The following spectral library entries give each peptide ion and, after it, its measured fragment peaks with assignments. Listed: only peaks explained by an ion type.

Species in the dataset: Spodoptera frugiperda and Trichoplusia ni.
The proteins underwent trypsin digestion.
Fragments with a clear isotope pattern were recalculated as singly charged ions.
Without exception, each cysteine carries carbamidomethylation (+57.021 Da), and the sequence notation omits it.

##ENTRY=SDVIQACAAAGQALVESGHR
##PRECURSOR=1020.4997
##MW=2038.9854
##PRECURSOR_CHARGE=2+
n,ProductMz,Rel. Int. (%),Annotation
1,110.071,3,H immonium
2,133.043,12,C(cam) immonium
3,143.081,2,internal-AA
4,158.093,2,y1-NH3
5,172.108,3,internal-QA-CO
6,175.119,28,y1
7,185.165,7,internal-VI-CO
8,200.103,7,internal-QA
9,203.066,11,b2
10,213.160,5,internal-VI
11,232.075,5,internal-AC
12,242.150,18,internal-IQ
13,274.104,3,internal-ESG
14,274.140,10,a3
15,302.135,100,b3
16,303.112,6,internal-ACA
17,312.177,5,y2
18,313.187,7,internal-IQA
19,341.218,6,internal-VIQ
20,360.133,5,internal-QAC
21,369.201,11,y3
22,373.173,5,internal-VESG
23,374.147,5,internal-ACAA
24,387.224,7,a4
25,397.208,3,b4-H2O
26,415.218,21,b4
27,431.170,4,internal-QACA
28,439.203,3,y4-NH3
29,456.233,35,y4
30,543.276,8,b5
31,567.265,2,y5-H2O
32,568.251,2,y5-NH3
33,585.273,26,y5
34,596.307,4,b6-H2O
35,614.313,14,b6
36,684.343,20,y6
37,774.351,2,b7
38,780.398,2,y7-NH3
39,797.425,17,y7
40,845.382,3,b8
41,851.435,2,y8-NH3
42,868.464,24,y8
43,916.426,3,b9
44,996.522,11,y9
45,1036.520,8,y10-NH3
46,1053.543,75,y10
47,1107.555,5,y11-NH3
48,1124.580,66,y11
49,1178.591,4,y12-NH3
50,1195.619,63,y12
51,1266.655,53,y13
52,1409.666,8,y14-NH3
53,1426.686,74,y14
54,1480.695,4,y15-NH3
55,1497.722,72,y15
56,1607.769,10,y16-H2O
57,1608.757,14,y16-NH3
58,1625.783,28,y16
Posterior probability: 99%

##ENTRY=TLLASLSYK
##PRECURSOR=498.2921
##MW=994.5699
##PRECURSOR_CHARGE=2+
n,ProductMz,Rel. Int. (%),Annotation
1,129.102,11,y1-H2O
2,130.086,7,y1-NH3
3,136.076,10,Y immonium
4,147.113,12,y1
5,187.144,100,a2
6,197.128,2,b2-H2O
7,215.139,24,b2
8,254.149,5,internal-LAS-H2O
9,270.144,3,internal-SLS-H2O
10,272.160,5,internal-LAS
11,288.158,3,internal-SLS
12,310.176,10,y2
13,359.191,3,internal-ASLS
14,397.208,14,y3
15,510.292,3,y4
16,597.325,10,y5
17,668.361,16,y6
18,763.434,2,y7-H2O
19,781.445,23,y7
Posterior probability: 99%

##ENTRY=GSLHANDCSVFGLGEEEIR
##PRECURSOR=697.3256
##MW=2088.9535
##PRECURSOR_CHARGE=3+
n,ProductMz,Rel. Int. (%),Annotation
1,110.072,15,H immonium
2,120.081,100,F immonium
3,133.043,6,C(cam) immonium
4,143.118,9,internal-GL-CO
5,158.093,4,y1-NH3
6,171.113,9,internal-GL
7,175.119,23,y1
8,186.088,6,internal-AN
9,187.071,6,internal-GE
10,201.123,3,internal-SL
11,205.097,7,internal-FG
12,228.135,4,internal-GLG
13,259.092,5,internal-EE
14,271.173,6,y2-NH3
15,288.203,22,y2
16,367.209,3,a4
17,395.204,7,b4
18,417.248,8,y3
19,438.176,3,internal-HAND
20,466.243,7,b5
21,546.290,17,y4
22,580.286,6,b6
23,675.331,11,y5
24,695.313,12,b7
25,714.345,5,y6-H2O
26,732.352,73,y6
27,764.331,3,b15-NH3++
28,845.436,16,y7
29,855.343,6,b8
30,902.458,56,y8
31,942.372,12,b9
32,1031.516,3,y9-H2O
33,1041.440,9,b10
34,1049.527,49,y9
35,1245.532,3,b12
Posterior probability: 99%